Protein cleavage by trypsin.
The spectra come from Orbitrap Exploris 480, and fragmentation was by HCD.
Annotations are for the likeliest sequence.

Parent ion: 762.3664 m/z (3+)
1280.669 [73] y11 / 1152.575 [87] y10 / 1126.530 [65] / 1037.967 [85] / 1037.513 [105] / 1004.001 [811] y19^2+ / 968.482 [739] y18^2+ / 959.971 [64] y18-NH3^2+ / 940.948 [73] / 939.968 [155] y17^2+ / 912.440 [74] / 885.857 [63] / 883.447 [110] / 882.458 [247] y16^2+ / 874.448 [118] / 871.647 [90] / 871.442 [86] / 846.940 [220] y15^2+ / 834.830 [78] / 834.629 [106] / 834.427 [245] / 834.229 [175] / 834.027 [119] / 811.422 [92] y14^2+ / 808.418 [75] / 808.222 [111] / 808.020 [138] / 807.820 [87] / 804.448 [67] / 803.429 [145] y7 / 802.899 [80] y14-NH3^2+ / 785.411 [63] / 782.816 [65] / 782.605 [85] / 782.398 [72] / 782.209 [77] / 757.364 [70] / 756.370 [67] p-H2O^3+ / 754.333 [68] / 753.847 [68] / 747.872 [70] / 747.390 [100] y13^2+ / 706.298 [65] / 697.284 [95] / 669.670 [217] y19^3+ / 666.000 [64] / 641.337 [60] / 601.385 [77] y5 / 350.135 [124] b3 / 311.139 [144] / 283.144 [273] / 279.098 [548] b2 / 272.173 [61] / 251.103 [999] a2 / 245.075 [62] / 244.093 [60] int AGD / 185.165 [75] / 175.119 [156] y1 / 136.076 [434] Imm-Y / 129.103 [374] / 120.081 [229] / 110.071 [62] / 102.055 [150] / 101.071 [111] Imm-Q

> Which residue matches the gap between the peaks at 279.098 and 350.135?
The gap is 71.037, which matches alanine (A), residue mass 71.037.

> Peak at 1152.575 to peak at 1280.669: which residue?
The spacing of 128.094 matches lysine (K), whose residue mass is 128.095.

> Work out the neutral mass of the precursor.
(m/z − 1.00728) × 3 = 2284.077 Da.

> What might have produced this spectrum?
DYAGDAAQNVKDYASDAVQKR 99%